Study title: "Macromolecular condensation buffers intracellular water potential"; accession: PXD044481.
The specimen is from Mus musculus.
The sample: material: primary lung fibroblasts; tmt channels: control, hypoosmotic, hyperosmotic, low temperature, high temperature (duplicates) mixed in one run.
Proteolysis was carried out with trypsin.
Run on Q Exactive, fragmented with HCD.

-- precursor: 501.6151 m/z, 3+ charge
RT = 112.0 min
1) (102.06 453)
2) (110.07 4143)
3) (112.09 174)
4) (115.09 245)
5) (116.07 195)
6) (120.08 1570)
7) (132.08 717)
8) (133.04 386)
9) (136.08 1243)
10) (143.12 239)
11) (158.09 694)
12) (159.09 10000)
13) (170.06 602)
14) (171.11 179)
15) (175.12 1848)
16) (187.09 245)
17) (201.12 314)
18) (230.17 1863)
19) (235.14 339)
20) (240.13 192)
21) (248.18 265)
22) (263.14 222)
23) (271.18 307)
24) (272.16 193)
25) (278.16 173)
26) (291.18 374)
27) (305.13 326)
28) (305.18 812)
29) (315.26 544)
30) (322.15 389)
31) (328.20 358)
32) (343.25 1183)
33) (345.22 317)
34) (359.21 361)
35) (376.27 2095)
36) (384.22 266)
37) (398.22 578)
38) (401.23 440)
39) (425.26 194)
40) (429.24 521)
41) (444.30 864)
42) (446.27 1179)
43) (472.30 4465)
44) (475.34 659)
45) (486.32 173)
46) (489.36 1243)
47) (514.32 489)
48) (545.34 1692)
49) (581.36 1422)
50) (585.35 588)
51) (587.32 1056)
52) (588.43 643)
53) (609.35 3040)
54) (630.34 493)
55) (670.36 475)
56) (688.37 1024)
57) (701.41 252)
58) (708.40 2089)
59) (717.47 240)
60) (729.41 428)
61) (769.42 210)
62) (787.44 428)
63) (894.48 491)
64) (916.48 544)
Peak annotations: y1 (175.12), y3 (345.22), y4 (446.27), y5 (545.34), y6 (708.40), y7 (894.48), b1 (343.25), b2 (472.30), b3 (609.35), b3(2+) (305.18), b4(2+) (398.22), y1-17 (158.09), y2-17 (271.18), y3-17 (328.20), y4-17 (429.24), a1 (315.26), a2 (444.30), a3 (581.36), GL-28 internal (143.12), GL internal (171.11), VT internal (201.12), YV-28 internal (235.14), YV internal (263.14), TGL internal (272.16), imm(E) (102.06), imm(H) (110.07), imm(R-17) (112.09), imm(Y) (136.08), imm(W) (159.09), cleaved tag (230.17)
Putative peptide: (tmt)-LEHWYVTGLR - very strong
Modifications: a TMT 6/10/11-plex tag on the N-terminus
Calculated mass: 1501.8244 Da
Error: -0.6 ppm
Explained intensity: 70%
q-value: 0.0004
Protein match: Intermembrane lipid transfer protein VPS13C (Vps13c, Q8BX70)
Residues: 578-587
Residues the ladder does not order: G8-L9